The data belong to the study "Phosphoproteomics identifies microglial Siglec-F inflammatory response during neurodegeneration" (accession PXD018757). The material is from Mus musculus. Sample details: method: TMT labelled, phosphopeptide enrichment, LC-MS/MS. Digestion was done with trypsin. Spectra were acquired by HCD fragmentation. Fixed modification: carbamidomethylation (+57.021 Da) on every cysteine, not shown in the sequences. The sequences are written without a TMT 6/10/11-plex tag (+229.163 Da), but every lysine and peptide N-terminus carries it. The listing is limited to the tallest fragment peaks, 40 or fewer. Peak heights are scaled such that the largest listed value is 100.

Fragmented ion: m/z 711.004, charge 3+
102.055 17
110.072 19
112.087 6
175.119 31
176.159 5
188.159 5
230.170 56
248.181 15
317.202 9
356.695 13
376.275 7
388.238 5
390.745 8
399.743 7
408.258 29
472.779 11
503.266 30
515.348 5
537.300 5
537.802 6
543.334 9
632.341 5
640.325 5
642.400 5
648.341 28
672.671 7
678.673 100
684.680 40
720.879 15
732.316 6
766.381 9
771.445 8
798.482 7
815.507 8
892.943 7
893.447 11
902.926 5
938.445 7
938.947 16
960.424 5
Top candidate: SADCS(ph)VEEEPWKR
Probability correct: 99%
Modified residues: phosphorylation on S5
Calculated monoisotopic mass: 2129.9859 Da
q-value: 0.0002
Protein: Excitatory amino acid transporter 2 (Slc1a2, P43006)
Species: Mus musculus
Precursor neutral mass: 2129.990 Da
Order not shown by the fragments: C4-E7, P10-K12
Peaks accounted for: 102.055 [Imm-E], 112.087 [Imm-R-NH3], 175.119 [y1+], 230.170 [tag ion], 317.202 [b1+], 388.238 [b2+], 399.743 [y4-NH3++], 408.258 [y4++], 472.779 [y5++], 503.266 [b3+], 515.348 [y2-NH3+], 537.300 [y6++], 537.802 [y6++ iso1], 732.316 [b5-H3PO4+], 798.482 [y4-NH3+], 815.507 [y4+], 960.424 [b7-H3PO4+]